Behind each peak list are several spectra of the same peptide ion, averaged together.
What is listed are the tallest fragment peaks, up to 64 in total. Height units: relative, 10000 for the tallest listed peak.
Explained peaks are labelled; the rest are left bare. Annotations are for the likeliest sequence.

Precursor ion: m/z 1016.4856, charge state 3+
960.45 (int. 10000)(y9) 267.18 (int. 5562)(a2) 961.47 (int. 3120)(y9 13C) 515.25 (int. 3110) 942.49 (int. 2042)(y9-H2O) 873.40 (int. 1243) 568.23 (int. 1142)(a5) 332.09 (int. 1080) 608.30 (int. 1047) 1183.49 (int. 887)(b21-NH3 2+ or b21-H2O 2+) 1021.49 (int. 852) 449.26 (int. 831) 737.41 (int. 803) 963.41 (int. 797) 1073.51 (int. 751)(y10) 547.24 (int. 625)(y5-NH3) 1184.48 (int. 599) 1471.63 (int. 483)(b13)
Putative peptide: FFSDVVGPEHWGLNEYPIPTPTNSDTK 0.60

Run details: Species: Escherichia coli. Fragmentation mode: HCD. Low-resolution MS/MS; allow 0.5 m/z on fragment masses.